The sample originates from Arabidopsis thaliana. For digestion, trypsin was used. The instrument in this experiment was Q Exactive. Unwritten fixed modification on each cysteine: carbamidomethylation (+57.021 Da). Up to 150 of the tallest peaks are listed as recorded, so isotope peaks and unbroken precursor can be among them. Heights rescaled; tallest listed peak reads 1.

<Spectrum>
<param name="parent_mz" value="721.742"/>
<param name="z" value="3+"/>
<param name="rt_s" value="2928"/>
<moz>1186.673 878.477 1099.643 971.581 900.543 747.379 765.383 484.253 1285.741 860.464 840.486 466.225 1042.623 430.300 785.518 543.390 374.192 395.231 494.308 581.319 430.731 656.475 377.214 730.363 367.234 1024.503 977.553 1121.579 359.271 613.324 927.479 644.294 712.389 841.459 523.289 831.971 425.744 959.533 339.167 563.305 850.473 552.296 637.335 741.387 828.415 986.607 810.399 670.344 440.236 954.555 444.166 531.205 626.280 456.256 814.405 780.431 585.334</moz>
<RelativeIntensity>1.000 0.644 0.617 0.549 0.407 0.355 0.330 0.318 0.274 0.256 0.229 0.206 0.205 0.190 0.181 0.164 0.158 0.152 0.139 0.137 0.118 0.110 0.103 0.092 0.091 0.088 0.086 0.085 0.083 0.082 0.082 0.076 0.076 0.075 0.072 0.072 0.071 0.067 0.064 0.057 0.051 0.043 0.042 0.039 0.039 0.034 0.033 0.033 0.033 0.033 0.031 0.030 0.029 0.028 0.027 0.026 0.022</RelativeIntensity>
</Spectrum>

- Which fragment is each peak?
  y3 +VLK = 359.271 | y4 +A = 430.300 | y5 +L = 543.390 | y6 +I = 656.475 | y7 +E = 785.518 | y8 +D = 900.543 | y9 +A = 971.581 | y10 +A = 1042.623 | y11 +G = 1099.643 | y12 +S = 1186.673 | y13 +V = 1285.741 | y17^2 = 840.486 | b5 = 484.253 | b9 = 878.477 | b10 +V = 977.553 | y9-17 = 954.555 | y17-17^2 = 831.971 | b4-17 = 339.167 | b8-18 = 747.379 | b9-18 = 860.464 | b10-18 = 959.533 | a5 = 456.256 | int. PPSI = 395.231

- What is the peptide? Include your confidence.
  QLGGQPPSIVSGAADEILAVLK [confident, 99%]

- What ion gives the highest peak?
  m/z 1186.673 is identified as y12, representing the last 12 residues (SGAADEILAVLK), charge 1+.

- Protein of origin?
  DExH-box ATP-dependent RNA helicase DExH12 (BRR2A, Q9SYP1), residues 131 to 152; number of other genes with the same peptide: 3.

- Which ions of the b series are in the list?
  b5, b9 and b10.